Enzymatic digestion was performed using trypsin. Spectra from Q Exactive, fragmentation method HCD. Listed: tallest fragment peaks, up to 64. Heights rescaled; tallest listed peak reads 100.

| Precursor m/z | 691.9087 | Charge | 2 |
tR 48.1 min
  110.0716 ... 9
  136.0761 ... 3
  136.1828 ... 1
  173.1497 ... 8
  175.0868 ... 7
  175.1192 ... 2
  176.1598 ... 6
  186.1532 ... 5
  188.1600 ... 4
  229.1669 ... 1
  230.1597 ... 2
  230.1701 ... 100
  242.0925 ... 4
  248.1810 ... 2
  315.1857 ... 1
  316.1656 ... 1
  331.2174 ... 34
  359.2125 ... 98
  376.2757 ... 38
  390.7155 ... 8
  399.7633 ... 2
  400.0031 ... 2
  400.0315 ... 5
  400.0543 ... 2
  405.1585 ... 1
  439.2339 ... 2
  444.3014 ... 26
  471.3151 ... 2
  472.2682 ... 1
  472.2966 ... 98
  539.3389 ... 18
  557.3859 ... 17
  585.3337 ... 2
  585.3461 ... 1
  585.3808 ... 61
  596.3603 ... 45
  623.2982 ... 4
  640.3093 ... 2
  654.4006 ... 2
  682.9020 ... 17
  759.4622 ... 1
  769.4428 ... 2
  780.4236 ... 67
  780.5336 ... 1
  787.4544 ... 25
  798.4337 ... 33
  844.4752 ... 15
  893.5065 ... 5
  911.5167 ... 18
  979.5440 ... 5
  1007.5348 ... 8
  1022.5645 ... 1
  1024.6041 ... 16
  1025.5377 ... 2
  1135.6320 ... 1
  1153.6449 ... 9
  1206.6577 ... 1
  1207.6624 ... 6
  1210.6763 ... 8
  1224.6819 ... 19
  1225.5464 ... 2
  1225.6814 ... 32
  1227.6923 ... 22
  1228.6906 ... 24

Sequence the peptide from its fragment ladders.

The uncharged mass of the precursor at m/z 691.9087 (2+) is 1381.803 Da.

The y ions, taken from the C-terminus, build up from water plus a proton (19.018):
y1 376.2757: +357.2579 = K(+229.16)
y2 539.3389: +163.0632 = Y
y3 596.3603: +57.0214 = G
y? 798.4337: +202.0734 = tentatively A + M, or D + S, order unknown
y? 911.5167: +113.0830 = L/I
y? 1024.6041: +113.0874 = L/I
MH+ minus the last y ion: 358.21 = E with the terminal +229.16

b ions in order from the N-terminus, measured from a proton (1.007):
b1 359.2125: +358.2052 = E with the terminal +229.16
b2 472.2966: +113.0841 = L/I
b3 585.3808: +113.0842 = L/I
b? 787.4544: +202.0736 = tentatively A + M, or D + S, order unknown
b? 844.4752: +57.0208 = G
b? 1007.5348: +163.0596 = Y
Interval from the last b ion to the full peptide (MH+ less H2O): 357.26 = K(+229.16)

These steps get as far as (tmt)-ELL[gap 202.0736]GYK(tmt), leaving the gaps open. L = Leu or Ile.

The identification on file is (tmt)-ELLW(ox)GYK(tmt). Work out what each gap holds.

W(ox) weighs 202.074, for the gap of 202.0736.
Total: 1381.801 Da calculated, 1381.803 Da from the precursor.

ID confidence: 0.90
Explained peaks: [(376.2757, "y1"), (539.3389, "y2"), (596.3603, "y3"), (798.4337, "y4"), (911.5167, "y5"), (1024.6041, "y6"), (359.2125, "b1"), (472.2966, "b2"), (585.3808, "b3"), (787.4544, "b4"), (844.4752, "b5"), (1007.5348, "b6"), (780.4236, "y4-H2O"), (769.4428, "b4-H2O"), (331.2174, "a1"), (444.3014, "a2"), (557.3859, "a3"), (759.4622, "a4"), (979.5440, "a6"), (682.9020, "p-H2O^2"), (316.1656, "internal LW(ox)"), (136.0761, "imm. Y"), (230.1701, "whole tag")]